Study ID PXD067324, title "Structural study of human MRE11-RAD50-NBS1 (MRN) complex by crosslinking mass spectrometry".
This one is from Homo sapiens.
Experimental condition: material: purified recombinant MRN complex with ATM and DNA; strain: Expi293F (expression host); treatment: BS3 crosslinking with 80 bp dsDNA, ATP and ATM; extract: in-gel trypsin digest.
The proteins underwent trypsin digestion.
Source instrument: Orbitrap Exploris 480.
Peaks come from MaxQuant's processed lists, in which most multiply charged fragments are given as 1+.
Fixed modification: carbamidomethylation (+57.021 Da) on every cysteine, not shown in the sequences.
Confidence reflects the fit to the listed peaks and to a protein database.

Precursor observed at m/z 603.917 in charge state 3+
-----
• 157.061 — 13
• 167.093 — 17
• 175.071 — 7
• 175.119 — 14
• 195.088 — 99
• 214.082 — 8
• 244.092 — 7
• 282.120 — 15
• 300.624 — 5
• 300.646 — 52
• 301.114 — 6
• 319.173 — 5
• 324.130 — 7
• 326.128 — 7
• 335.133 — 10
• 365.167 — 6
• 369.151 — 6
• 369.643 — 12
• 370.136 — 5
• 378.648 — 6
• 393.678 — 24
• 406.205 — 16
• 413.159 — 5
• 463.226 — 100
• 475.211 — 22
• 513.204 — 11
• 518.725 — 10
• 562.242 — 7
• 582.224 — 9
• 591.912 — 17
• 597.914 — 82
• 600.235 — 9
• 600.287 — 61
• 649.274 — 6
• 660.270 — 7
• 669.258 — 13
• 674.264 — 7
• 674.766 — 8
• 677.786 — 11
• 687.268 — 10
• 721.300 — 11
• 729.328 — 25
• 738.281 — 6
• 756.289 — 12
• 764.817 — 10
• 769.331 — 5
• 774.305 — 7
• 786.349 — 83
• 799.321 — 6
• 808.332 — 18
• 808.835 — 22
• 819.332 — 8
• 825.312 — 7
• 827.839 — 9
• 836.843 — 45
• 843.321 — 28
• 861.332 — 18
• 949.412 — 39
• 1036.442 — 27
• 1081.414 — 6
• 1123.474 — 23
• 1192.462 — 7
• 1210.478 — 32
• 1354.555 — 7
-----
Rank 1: HGSSSGSSSSYGQ(deam)HGSGSR, probability 0.99
Theoretical neutral mass: 1808.7310 Da | Explained intensity: 89% | Cleavages seen: 17 of 18 | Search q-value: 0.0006 | Source protein: Hornerin (HRNR, Q86YZ3) | Protein's organism: Homo sapiens
Annotation:
  157.061 int. SS-H2O
  167.093 a2
  175.071 int. SS
  175.119 y1
  195.088 b2
  282.120 b3
  300.624 b7^2
  300.646 y6^2
  319.173 y3
  324.130 int. GQ(deam)H
  335.133 b8-H2O^2
  365.167 y7^2
  369.151 b4
  378.648 b9-H2O^2
  393.678 y8^2
  406.205 y4
  463.226 y5
  475.211 y9^2
  513.204 b6
  518.725 y10^2
  562.242 y11^2
  582.224 b7-H2O
  597.914 p-H2O^3
  600.235 b7
  600.287 y6
  649.274 y13^2
  669.258 b8-H2O
  674.264 b14^2
  674.766 b14^2 M+1
  677.786 y14^2
  687.268 b8
  721.300 y15^2
  729.328 y7
  756.289 b9-H2O
  764.817 y16^2
  774.305 b9
  786.349 y8
  799.321 y17-H2O^2
  808.332 y17^2
  808.835 y17^2 M+1
  827.839 y18-H2O^2
  836.843 y18^2
  843.321 b10-H2O
  861.332 b10
  949.412 y9
  1036.442 y10
  1081.414 b12
  1123.474 y11
  1354.555 y14